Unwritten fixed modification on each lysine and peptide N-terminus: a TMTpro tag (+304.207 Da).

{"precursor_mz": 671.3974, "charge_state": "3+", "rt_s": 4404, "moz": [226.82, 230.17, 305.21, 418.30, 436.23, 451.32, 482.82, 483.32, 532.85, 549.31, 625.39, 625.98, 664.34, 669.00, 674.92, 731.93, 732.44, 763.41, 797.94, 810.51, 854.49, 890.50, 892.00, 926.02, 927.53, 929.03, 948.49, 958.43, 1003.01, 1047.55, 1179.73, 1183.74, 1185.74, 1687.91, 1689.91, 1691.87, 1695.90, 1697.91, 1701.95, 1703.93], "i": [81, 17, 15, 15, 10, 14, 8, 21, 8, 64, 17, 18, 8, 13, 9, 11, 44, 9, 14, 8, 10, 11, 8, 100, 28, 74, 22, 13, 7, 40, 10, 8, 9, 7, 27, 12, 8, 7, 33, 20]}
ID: IKDVGQVDIFGGR
Certainty: 65%
Could also be: LKDVGQVDIFGGR - 35%
I/L variants: identical fragment masses.
Ion assignments, assuming the first: whole tag at 305.21, b1+ at 418.30, y4+ at 436.23, b3++ at 483.32, b4++ at 532.85, y5+ at 549.31, b6++ at 625.39, y6+ at 664.34, b7++ at 674.92, b8++ at 732.44, y7+ at 763.41, y12++ at 797.94, y9+ at 948.49, y10+ at 1047.55

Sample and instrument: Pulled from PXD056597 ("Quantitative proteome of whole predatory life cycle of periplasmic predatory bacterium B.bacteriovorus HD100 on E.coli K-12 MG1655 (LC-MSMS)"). This one is from Bdellovibrio bacteriovorus HD100. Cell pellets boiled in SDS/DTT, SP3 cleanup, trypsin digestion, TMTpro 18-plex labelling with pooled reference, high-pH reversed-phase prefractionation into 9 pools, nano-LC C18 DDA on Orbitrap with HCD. Sample details: strain: HD100 and K-12 MG1655; material: cell pellet; genotype: wild type; medium: Ca/HEPES buffer. The peptides result from digestion with trypsin. Instrument of acquisition: Orbitrap Fusion Lumos.